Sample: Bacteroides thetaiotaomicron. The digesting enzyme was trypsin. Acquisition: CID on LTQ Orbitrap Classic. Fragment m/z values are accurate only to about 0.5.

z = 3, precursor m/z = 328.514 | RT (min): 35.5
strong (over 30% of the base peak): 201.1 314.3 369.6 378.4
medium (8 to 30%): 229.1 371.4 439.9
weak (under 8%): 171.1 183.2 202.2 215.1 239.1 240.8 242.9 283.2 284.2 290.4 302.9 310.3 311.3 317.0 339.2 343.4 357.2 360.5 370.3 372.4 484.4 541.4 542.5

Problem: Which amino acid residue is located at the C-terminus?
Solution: That is lysine (K).

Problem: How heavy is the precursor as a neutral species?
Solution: Applying (m/z − 1.00728) × 3 yields 982.520 Da.

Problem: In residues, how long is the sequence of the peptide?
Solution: A total of 8 residues.

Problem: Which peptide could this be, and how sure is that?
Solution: DIQFHPVK, 99%

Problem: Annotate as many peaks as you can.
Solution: a2 (201.1); b2 (229.1); y4^2 (240.8); y5^2 (314.3); b3-H2O (339.2); y3 (343.4); b3 (357.2); b6^2 (369.6); y6^2 (378.4)

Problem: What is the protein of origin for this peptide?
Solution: Large ribosomal subunit protein bL25 (rplY, Q89YZ1), residues 80 to 87.